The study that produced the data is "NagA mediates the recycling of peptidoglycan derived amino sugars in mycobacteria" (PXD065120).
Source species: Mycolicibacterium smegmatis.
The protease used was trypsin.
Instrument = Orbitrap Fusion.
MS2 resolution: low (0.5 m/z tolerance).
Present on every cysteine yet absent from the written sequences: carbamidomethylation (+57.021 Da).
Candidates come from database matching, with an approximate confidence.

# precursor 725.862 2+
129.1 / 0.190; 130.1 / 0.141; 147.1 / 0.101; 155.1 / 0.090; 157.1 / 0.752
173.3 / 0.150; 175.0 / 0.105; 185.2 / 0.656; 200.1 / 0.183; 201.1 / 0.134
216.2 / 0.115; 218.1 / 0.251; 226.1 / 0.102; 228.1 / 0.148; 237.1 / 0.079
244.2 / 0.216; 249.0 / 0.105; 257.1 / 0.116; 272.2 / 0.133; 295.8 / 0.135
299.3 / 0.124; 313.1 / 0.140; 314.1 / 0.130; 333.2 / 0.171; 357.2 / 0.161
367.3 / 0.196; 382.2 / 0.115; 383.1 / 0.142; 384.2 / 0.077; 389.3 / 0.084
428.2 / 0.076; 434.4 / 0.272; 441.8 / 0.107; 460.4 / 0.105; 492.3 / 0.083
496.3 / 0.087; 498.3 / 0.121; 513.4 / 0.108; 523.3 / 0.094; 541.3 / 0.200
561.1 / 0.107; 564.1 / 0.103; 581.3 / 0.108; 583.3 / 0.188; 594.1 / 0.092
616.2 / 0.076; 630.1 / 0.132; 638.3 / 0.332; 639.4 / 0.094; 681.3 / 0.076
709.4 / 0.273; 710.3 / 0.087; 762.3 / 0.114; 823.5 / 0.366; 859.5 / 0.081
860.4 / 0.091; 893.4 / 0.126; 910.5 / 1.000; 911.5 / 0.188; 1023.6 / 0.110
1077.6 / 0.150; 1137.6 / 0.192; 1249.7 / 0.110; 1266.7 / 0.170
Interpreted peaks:
147.1 y1 +K
218.1 y2 +A
333.2 y3 +D
434.4 y4 +T
581.3 y5 +F
638.3 y6 +G
709.4 y7 +A
823.5 y8 +N
910.5 y9 +S
1023.6 y10 +L
1137.6 y11 +N
1266.7 y12 +E
185.2 b2 +AL
428.2 b4 +EN
541.3 b5 +L
129.1 y1-H2O
200.1 y2-H2O
893.4 y9-NH3
681.3 y13-H2O^2+
523.3 b5-H2O
157.1 a2
513.4 a5
639.4 y6 13C
710.3 y7 13C
911.5 y9 13C
Candidate peptides:
1. ALENLSNAGFTDAK (almost certain, 99%)
Mods: none
Formula: C62H99N17O23
Theoretical neutral mass: 1449.7100 Da
Share of listed intensity explained: 57%
Cleavages seen: 12 of 13
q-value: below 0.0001
Protein: Mycofactocin maturase MftC (mftC, A0QSB8)
Residues: 150-163